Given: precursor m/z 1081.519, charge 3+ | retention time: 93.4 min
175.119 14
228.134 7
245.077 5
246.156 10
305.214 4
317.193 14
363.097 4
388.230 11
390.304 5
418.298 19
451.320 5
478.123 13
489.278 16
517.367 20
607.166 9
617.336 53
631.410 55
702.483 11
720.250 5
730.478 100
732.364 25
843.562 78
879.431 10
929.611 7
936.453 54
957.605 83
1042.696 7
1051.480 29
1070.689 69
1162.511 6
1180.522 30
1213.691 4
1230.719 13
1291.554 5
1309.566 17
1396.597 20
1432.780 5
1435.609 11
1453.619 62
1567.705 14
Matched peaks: 175.119 is y1, 228.134 is internal-LN, 245.077 is internal-DE, 246.156 is y2, 305.214 is intact tag, 317.193 is y3, 363.097 is internal-C(cam)SD, 388.230 is y4, 390.304 is a1, 418.298 is b1, 478.123 is internal-C(cam)SDD, 489.278 is y5, 517.367 is b2, 617.336 is y7, 631.410 is b3, 702.483 is a4, 730.478 is b4, 732.364 is y8, 843.562 is b5, 879.431 is y9, 929.611 is a6, 936.453 is y10, 957.605 is b6, 1042.696 is a7, 1051.480 is y11, 1070.689 is b7, 1162.511 is y12-H2O, 1180.522 is y12, 1213.691 is b8-NH3, 1230.719 is b8, 1291.554 is y13-H2O, 1309.566 is y13, 1396.597 is y14, 1432.780 is b10, 1435.609 is y15-H2O, 1453.619 is y15
Possible identities:
#1 (tmtpro)-LVNVLNIC(cam)SDDELGSEEDGFDGATAAAR, probability 99%
Protein's organism: Rattus norvegicus | Specificity: one end was not made by the enzyme | Order taken from the database: S9-D10, D11-L13, G22-A23

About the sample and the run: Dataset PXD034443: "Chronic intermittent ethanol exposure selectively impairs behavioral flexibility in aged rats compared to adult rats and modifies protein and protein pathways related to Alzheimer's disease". Sampled organism(s): Rattus norvegicus. The sample: material: hippocampus; time: aged (70 weeks old at start); tmt mix: ethanol gavage and water gavage rats; fraction: 22. Peptides were generated by digestion with trypsin. The measurements were made on Q Exactive HF.